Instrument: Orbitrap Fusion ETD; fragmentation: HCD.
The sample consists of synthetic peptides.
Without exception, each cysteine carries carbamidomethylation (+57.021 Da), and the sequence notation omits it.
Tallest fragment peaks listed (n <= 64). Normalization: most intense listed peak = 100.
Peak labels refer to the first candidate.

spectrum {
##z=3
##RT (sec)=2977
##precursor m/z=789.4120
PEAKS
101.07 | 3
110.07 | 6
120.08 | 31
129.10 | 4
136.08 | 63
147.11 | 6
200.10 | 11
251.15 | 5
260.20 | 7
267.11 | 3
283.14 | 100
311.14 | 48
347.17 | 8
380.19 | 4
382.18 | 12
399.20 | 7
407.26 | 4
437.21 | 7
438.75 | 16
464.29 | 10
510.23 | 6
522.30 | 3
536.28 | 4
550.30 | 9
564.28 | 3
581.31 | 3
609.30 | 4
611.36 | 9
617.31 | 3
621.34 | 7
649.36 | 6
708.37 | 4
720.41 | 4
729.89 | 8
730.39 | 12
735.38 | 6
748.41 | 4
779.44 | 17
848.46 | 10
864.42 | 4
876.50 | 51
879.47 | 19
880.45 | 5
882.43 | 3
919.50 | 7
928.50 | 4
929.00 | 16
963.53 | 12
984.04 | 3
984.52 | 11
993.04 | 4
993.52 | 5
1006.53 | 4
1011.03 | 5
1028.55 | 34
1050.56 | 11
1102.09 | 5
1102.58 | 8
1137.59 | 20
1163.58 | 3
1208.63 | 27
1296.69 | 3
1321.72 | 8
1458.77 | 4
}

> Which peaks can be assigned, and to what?
y1 +K at 147.11; y2 +L at 260.20; y3 +F at 407.26; y4 +G at 464.29; y5 +F at 611.36; y7 +PA at 779.44; y8 +P at 876.50; y8++ at 438.75; y9 +S at 963.53; y10 +S at 1050.56; y11 +S at 1137.59; y12 +A at 1208.63; y13 +L at 1321.72; y14 +H at 1458.77; y14++ at 729.89; y17++ +GLE at 879.47; y18++ +V at 929.00; y20++ +AQ at 1028.55; b2 +YF at 311.14; b3 +A at 382.18; b4 +Q at 510.23; b5 +V at 609.30; y1-H2O at 129.10; y19-NH3++ at 984.52; a2 at 283.14; a5 at 581.31; int(AQ) at 200.10; int(HL) at 251.15; int(EH) at 267.11; int(FAQ) at 347.17; int(LEH) at 380.19; int(GLEH) at 437.21; int(PPAFGF) at 617.31; Imm-Q at 101.07; Imm-H at 110.07; Imm-F at 120.08; Imm-Y at 136.08; y14++ M+1 at 730.39

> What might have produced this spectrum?
YFAQVGLEHLASSSPPAFGFLK (0.99)